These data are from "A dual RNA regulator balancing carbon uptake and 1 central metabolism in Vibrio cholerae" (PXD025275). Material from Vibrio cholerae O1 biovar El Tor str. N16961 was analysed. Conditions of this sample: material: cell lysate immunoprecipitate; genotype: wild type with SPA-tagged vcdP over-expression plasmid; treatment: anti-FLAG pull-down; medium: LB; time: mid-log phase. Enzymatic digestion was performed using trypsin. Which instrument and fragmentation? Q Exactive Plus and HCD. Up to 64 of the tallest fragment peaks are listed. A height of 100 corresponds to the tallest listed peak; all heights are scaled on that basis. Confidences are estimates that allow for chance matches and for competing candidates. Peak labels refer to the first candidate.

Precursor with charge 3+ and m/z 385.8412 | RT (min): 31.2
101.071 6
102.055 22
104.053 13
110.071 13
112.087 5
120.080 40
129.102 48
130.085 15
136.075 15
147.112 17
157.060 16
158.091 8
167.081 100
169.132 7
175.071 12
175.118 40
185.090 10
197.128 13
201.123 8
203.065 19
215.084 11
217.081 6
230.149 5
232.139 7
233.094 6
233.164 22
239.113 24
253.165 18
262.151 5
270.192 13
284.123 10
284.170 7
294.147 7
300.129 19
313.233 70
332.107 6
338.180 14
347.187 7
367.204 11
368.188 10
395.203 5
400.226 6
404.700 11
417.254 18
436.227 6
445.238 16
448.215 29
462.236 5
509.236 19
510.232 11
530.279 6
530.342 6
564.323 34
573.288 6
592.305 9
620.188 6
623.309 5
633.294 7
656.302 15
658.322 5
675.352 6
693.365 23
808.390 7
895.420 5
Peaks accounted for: 102.055 is a1; 104.053 is immonium M; 112.087 is immonium R-17; 120.080 is immonium F; 129.102 is y1-18; 130.085 is y1-17; 147.112 is y1; 233.094 is a2; 332.107 is SDE internal; 338.180 is y5-18^2; 347.187 is y5^2; 400.226 is y3-17; 404.700 is y6^2; 417.254 is y3; 448.215 is y7^2; 564.323 is y4; 675.352 is y5-18; 693.365 is y5; 808.390 is y6; 895.420 is y7
Proposed peptide: EMSDEFNRK (confident)
Formula: C47H74N14O18S
Error: -0.7 ppm
Protein: NAD(P) transhydrogenase subunit alpha (VC_A0563, Q9KM26)
Protein positions: 229-237